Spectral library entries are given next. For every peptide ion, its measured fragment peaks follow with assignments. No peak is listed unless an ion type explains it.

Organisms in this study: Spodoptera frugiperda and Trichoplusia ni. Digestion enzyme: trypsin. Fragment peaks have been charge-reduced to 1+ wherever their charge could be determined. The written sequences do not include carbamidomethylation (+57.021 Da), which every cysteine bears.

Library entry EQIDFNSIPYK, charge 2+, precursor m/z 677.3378
    120.081 → 7 (imm(F))
    129.102 → 3 (y1-H2O)
    130.086 → 2 (y1-NH3)
    147.113 → 9 (y1)
    229.119 → 4 (internal ID)
    230.114 → 2 (a2)
    233.129 → 10 (internal PY-CO)
    235.109 → 2 (internal DF-CO)
    240.098 → 32 (b2-H2O)
    241.079 → 5 (b2-NH3)
    258.109 → 24 (b2)
    261.122 → 11 (internal PY)
    263.103 → 2 (internal DF)
    310.176 → 11 (y2)
    331.139 → 2 (internal FNS-H2O)
    349.151 → 2 (internal FNS)
    353.183 → 7 (b3-H2O)
    377.146 → 2 (internal DFN)
    389.218 → 3 (y3-H2O)
    407.229 → 100 (y3)
    464.178 → 5 (internal DFNS)
    468.209 → 14 (b4-H2O)
    520.311 → 5 (y4)
    607.346 → 6 (y5)
    615.278 → 2 (b5-H2O)
    704.368 → 1 (y6-NH3)
    721.389 → 14 (y6)
    816.354 → 3 (b7-H2O)
    868.459 → 19 (y7)
    966.456 → 3 (y8-NH3)
    983.485 → 39 (y8)
    1096.569 → 28 (y9)
    1206.613 → 2 (y10-H2O)
Reliability: 0.99

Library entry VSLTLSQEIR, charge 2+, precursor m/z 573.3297
    159.113 → 12 (a2)
    173.129 → 42 (internal SL-CO)
    175.120 → 9 (y1)
    187.108 → 9 (b2)
    187.145 → 8 (internal LT-CO)
    201.123 → 29 (internal SL)
    215.140 → 19 (internal LT)
    282.182 → 7 (b3-H2O)
    288.202 → 9 (y2)
    383.230 → 8 (b4-H2O)
    545.304 → 9 (y4)
    632.335 → 83 (y5)
    745.419 → 65 (y6)
    846.470 → 100 (y7)
    959.538 → 37 (y8)
    1046.578 → 39 (y9)
Reliability: 0.99

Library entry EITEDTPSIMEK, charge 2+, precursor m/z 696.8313
    129.102 → 2 (y1-H2O)
    130.086 → 2 (y1-NH3)
    147.113 → 7 (y1)
    185.091 → 2 (internal PS)
    203.102 → 18 (internal TE-CO)
    213.088 → 7 (internal TE-H2O)
    215.139 → 100 (a2)
    217.082 → 7 (internal DT)
    225.124 → 10 (b2-H2O)
    231.098 → 19 (internal TE)
    243.134 → 17 (b2)
    245.077 → 2 (internal ED)
    258.146 → 8 (y2-H2O)
    276.157 → 11 (y2)
    280.167 → 7 (internal PSI-H2O)
    298.178 → 7 (internal PSI)
    326.172 → 20 (b3-H2O)
    346.124 → 18 (internal TED)
    407.196 → 33 (y3)
    429.220 → 3 (internal PSIM)
    447.176 → 7 (internal TEDT)
    520.285 → 4 (y4)
    558.262 → 9 (internal PSIME)
    566.770 → 2 (y10-H2O^2)
    607.306 → 7 (y5)
    671.296 → 7 (b6-H2O)
    686.353 → 3 (y6-H2O)
    704.364 → 85 (y6)
    805.413 → 38 (y7)
    902.428 → 8 (y8-H2O)
    920.442 → 69 (y8)
    1031.479 → 4 (y9-H2O)
    1032.468 → 3 (y9-NH3)
    1049.481 → 26 (y9)
    1132.528 → 6 (y10-H2O)
    1150.535 → 87 (y10)
Reliability: 0.99

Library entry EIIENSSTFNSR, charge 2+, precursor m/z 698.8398
    175.119 → 10 (y1)
    199.181 → 13 (internal II-CO)
    215.140 → 73 (a2)
    225.124 → 2 (b2-H2O)
    227.175 → 5 (internal II)
    243.134 → 52 (b2)
    338.208 → 9 (b3-H2O)
    356.221 → 9 (b3)
    359.166 → 3 (y3-NH3)
    376.195 → 5 (y3)
    523.260 → 5 (y4)
    624.312 → 15 (y5)
    711.342 → 24 (y6)
    798.374 → 36 (y7)
    895.396 → 19 (y8-NH3)
    912.417 → 88 (y8)
    1023.459 → 4 (y9-H2O)
    1024.436 → 21 (y9-NH3)
    1041.461 → 100 (y9)
    1154.546 → 66 (y10)
Reliability: 0.99

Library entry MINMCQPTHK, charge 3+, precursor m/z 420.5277
    129.102 → 45 (y1-H2O)
    130.087 → 10 (y1-NH3)
    133.043 → 9 (imm(C(cam)))
    147.113 → 16 (y1)
    217.137 → 100 (a2)
    266.162 → 12 (y2-H2O)
    284.171 → 30 (y2)
    359.175 → 40 (b3)
    482.272 → 88 (y4)
    592.316 → 9 (y5-H2O)
    593.306 → 10 (y5-NH3)
    770.362 → 38 (y6)
Reliability: 0.99